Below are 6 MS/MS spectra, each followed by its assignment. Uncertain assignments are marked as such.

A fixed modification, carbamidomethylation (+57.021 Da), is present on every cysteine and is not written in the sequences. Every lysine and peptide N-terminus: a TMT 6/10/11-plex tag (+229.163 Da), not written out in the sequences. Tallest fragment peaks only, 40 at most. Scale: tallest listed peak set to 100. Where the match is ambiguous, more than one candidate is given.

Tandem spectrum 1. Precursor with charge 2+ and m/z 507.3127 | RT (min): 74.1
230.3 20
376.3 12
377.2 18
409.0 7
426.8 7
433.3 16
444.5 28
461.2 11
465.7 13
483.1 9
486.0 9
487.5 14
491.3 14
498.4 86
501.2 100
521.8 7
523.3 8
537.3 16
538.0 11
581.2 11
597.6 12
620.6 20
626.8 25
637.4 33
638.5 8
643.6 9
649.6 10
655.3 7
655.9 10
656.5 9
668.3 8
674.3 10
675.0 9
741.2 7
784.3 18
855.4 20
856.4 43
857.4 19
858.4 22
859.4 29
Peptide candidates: unidentified

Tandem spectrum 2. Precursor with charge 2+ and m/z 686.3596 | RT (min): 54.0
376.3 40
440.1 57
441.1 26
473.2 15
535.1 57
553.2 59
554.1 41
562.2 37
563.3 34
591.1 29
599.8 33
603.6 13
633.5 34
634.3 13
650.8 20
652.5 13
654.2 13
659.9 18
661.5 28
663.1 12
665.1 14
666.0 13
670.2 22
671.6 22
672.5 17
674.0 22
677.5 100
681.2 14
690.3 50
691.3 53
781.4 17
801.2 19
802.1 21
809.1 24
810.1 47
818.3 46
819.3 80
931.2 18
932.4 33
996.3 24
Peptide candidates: none found

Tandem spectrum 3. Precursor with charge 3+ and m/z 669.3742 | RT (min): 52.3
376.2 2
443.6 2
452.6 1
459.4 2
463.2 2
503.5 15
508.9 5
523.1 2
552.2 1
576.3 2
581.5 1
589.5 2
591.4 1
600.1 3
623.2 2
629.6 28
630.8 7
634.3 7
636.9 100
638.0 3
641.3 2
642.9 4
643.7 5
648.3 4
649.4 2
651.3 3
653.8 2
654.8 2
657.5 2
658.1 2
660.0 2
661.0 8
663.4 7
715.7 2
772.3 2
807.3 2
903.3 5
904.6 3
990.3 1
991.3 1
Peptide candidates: {"RAPS(+79.97)PVVSPTELSK": "45%", "RAPSPVVS(+79.97)PTELSK": "20%"}
The doubt is over which residue is modified.
Assignments (best match):
y10++: 643.7
b7++: 508.9
b10++: 651.3
b8-H3PO4++: 503.5
parent-H3PO4+++: 636.9
parent-H2O+++: 663.4

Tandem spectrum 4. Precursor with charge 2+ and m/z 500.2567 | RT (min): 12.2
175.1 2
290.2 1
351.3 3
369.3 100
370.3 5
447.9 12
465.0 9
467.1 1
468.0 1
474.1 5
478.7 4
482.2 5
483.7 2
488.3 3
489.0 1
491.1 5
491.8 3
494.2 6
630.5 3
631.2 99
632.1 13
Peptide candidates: {"DNGDPPR": "25%"}
Assignments:
y1: 175.1
y3: 369.3
b4: 631.2
y3-H2O: 351.3
a3: 488.3
y3 M+1: 370.3
b4 M+1: 632.1

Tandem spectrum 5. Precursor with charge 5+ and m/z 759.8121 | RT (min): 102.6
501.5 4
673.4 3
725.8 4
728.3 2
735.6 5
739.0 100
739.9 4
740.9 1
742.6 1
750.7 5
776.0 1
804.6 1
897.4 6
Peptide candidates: none found

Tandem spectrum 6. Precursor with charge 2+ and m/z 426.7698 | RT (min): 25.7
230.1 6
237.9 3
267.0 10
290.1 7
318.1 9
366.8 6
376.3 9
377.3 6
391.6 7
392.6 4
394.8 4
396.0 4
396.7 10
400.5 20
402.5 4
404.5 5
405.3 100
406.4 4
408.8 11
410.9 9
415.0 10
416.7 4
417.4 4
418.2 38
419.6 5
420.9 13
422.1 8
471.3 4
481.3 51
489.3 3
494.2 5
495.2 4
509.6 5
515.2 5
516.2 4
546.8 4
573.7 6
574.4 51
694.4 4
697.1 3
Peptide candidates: no peptide assigned

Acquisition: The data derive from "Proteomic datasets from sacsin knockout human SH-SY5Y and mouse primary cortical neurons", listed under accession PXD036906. Sample organism: Mus musculus. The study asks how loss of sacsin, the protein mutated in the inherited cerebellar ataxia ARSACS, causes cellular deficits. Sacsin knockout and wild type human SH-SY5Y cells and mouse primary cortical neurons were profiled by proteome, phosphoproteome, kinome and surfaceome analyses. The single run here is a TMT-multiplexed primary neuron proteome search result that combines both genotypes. Protease used: trypsin. Note that fragmentation was by CID. Low-resolution MS/MS; allow 0.5 m/z on fragment masses.